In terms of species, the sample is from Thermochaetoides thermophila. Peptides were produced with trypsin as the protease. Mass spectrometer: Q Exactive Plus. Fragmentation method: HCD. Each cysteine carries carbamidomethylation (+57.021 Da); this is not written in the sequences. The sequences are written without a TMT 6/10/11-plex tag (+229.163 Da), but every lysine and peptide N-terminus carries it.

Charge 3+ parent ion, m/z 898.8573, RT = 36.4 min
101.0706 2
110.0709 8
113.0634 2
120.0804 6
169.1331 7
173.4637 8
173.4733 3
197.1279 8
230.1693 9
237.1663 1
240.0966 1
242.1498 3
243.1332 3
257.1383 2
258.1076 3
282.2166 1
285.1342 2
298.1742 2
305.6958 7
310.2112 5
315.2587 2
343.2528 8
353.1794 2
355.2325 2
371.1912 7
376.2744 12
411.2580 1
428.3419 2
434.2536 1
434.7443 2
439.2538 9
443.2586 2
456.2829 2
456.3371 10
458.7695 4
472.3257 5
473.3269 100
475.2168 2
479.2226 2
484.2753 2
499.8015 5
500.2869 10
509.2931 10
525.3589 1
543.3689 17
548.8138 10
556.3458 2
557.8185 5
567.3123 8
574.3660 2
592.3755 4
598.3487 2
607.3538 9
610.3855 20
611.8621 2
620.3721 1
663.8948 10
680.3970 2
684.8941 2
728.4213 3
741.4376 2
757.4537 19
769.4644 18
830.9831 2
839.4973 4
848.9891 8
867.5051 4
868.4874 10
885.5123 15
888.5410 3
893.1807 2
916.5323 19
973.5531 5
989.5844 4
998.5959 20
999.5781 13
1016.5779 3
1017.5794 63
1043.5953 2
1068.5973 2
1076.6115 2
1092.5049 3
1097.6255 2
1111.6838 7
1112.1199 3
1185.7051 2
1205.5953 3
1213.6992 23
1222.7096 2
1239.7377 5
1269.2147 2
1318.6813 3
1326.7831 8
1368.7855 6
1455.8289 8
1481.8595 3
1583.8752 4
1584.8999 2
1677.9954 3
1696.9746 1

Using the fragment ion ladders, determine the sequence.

The precursor ion at m/z 898.8573 carries charge 3+, so its neutral mass is 2693.550 Da.

y series | from C-terminus | start H2O + H+ (19.018):
y1 376.2744: +357.2566 = K(+229.16)
y2 473.3269: +97.0525 = P
y3 610.3855: +137.0586 = H
y4 757.4537: +147.0682 = F
y5 885.5123: +128.0586 = Q
y6 998.5959: +113.0836 = L/I
y7 1111.6838: +113.0879 = L/I
y8 1239.7377: +128.0539 = Q
y9 1368.7855: +129.0478 = E
y10 1481.8595: +113.0740 = L/I
y12 1677.9954: +196.1359 = a gap, perhaps P + V
Subtract the last y ion from the whole peptide (MH+): 1016.56 = a stretch of undetermined residues

With a proton (1.007) as the starting point, the b ladder from the N-terminus reads:
b1 343.2528: +342.2455 = L/I with the terminal +229.16
b2 456.3371: +113.0843 = L/I
b3 543.3689: +87.0318 = S
b5 769.4644: +226.0955 = a gap, perhaps E + P
b6 916.5323: +147.0679 = F
b7 1017.5794: +101.0471 = T
b9 1213.6992: +196.1198 = a gap, perhaps P + V
b10 1326.7831: +113.0839 = L/I
b11 1455.8289: +129.0458 = E
b12 1583.8752: +128.0463 = Q
b13 1696.9746: +113.0994 = L/I

Sequence with mass gaps: LLS[226.0955 Da]FT[196.1198 Da]LEQLLQFHPK. I and L are not distinguished.

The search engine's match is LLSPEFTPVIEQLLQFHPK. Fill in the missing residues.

- PE: calculated 226.095, observed 226.0955
- PV: calculated 196.121, observed 196.1198
Its calculated mass is 2693.556 Da, and the precursor gives 2693.550.

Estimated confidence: secure
Peak assignments: 473.3269 y2 | 1017.5794 b7 | 1213.6992 b9 | 610.3855 y3 | 998.5959 y6 | 757.4537 y4 | 916.5323 b6 | 769.4644 b5 | 543.3689 b3 | 885.5123 y5 | 376.2744 y1 | 868.4874 y5-NH3 | 456.3371 b2 | 439.2538 internal PVIE | 230.1693 tag ion | 110.0709 immonium H | 1326.7831 b10 | 197.1279 internal PV | 567.3123 internal PVIEQ | 343.2528 b1 | 1455.8289 b11 | 305.6958 y3++ | 1111.6838 y7 | 169.1331 internal PV-CO | 371.1912 internal IEQ | 1368.7855 y9 | 120.0804 immonium F | 499.8015 y6++ | 310.2112 internal PVI | 1239.7377 y8 | 592.3755 y3-H2O | 1583.8752 b12 | 839.4973 y12++ | 989.5844 a7 | 258.1076 internal EQ | 1481.8595 y10 | 1677.9954 y12 | 888.5410 a6 | 243.1332 internal IE | 242.1498 internal QL | 1185.7051 a9 | 556.3458 y7++ | 443.2586 y5++ | 315.2587 a1 | 684.8941 y9++ | 434.7443 y5-NH3++ | 101.0706 immonium Q | 285.1342 internal FH | 893.1807 prec-NH3+++ | 353.1794 internal IEQ-H2O | 611.8621 y8-NH3++ | 680.3970 internal PVIEQL | 1222.7096 y8-NH3 | 298.1742 internal LSP | 484.2753 internal IEQL | 741.4376 y10++ | 257.1383 internal FH-CO | 475.2168 internal PEFT | 830.9831 y12-NH3++ | 355.2325 internal QLL | 428.3419 a2 | 237.1663 y2++ | 620.3721 y8++ | 525.3589 b3-H2O | 411.2580 internal TPVI | 240.0966 internal EQ-H2O | 1696.9746 b13